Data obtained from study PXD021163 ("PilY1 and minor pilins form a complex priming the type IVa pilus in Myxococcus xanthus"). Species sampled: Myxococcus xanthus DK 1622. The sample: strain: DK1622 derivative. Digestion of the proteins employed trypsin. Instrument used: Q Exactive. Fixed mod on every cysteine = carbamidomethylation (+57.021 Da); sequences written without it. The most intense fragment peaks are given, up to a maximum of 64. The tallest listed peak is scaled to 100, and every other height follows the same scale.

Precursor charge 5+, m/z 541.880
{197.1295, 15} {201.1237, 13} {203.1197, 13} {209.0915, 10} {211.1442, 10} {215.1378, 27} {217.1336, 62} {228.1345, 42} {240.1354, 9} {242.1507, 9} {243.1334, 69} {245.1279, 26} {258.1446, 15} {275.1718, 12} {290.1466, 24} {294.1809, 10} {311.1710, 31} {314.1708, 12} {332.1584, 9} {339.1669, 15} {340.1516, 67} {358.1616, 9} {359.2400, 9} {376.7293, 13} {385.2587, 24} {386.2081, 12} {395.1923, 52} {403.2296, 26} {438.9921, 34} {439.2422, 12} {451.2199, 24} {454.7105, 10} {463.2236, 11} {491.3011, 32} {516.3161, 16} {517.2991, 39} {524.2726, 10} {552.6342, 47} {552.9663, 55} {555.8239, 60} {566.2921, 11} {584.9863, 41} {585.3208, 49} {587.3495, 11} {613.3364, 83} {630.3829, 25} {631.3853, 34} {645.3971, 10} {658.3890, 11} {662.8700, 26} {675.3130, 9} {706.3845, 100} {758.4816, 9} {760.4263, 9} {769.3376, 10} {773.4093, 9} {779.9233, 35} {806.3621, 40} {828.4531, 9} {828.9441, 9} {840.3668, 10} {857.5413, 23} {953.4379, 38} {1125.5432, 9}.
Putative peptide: FMLHYNFPPFSVN(deam)ETKPLRGPGR
Probability: 99%
Runners-up: nothing close
Formula: C126H185N33O32S | Monoisotopic mass: 2704.3584 Da | Bonds covered: 11 of 22 | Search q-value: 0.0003 | Protein match: Polyribonucleotide nucleotidyltransferase (pnp, Q1DAM1) | Residues: 376-398 | Taxon: Myxococcus xanthus | Observed mass: 2704.364 Da | Order not shown by the fragments: F1-N6, T15-K16, P17-R19, G20-R23
Fragment annotation: y4 386.2081; y7++ 376.7293; y9++ 491.3011; y10++ 555.8239; y11++ 613.3364; y12++ 662.8700; y13++ 706.3845; y14++ 779.9233; y15++ 828.4531; y15+++ 552.6342; y16+++ 584.9863; b6 806.3621; b7 953.4379; int(PFS) 332.1584; y15+++ iso1 552.9663; y16+++ iso1 585.3208